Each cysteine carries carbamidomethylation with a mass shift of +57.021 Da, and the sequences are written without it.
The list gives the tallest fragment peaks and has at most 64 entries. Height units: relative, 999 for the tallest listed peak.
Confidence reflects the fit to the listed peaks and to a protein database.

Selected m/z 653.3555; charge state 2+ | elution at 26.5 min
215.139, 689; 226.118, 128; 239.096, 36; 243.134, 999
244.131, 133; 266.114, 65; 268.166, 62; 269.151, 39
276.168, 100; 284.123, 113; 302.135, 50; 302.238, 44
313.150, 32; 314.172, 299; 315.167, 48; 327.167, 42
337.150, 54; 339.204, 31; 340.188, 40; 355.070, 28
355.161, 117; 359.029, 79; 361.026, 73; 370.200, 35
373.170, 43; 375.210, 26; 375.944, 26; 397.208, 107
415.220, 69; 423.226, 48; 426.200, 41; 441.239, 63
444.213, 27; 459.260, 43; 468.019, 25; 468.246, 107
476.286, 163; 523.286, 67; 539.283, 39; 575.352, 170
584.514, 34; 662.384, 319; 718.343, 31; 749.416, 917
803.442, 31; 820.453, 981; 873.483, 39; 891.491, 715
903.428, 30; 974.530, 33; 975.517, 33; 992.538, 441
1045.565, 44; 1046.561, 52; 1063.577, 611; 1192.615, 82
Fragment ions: 276.168 = y2 +TR; 476.286 = y3 +K[+72.0211]; 575.352 = y4 +V; 662.384 = y5 +S; 749.416 = y6 +S; 375.210 = y6²⁺; 820.453 = y7 +A; 891.491 = y8 +A; 992.538 = y9 +T; 1063.577 = y10 +A; 1192.615 = y11 +E; 243.134 = b2 +LE; 314.172 = b3 +A; 415.220 = b4 +T; 459.260 = y3-NH3; 873.483 = y8-H2O; 974.530 = y9-H2O; 975.517 = y9-NH3; 1045.565 = y10-H2O; 523.286 = y10-H2O²⁺; 397.208 = b4-H2O; 468.246 = b5-H2O; 539.283 = b6-H2O; 215.139 = a2; 226.118 = internal ATA-H2O; 244.131 = internal ATA; 284.123 = internal EAT-H2O; 302.135 = internal EAT; 315.167 = internal ATAA; 373.170 = internal EATA; 1046.561 = y10-H2O 13C
Best match: LEATAASSVK[+72.0211]TR (90%)
Molecular formula: C54H96N16O21; Bonds covered: 10 of 11

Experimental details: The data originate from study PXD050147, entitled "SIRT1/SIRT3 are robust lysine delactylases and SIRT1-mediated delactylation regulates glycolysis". The sample was sourced from Homo sapiens. For digestion, trypsin was used. The fragmentation method was HCD, and the measurements were made on Q Exactive HF.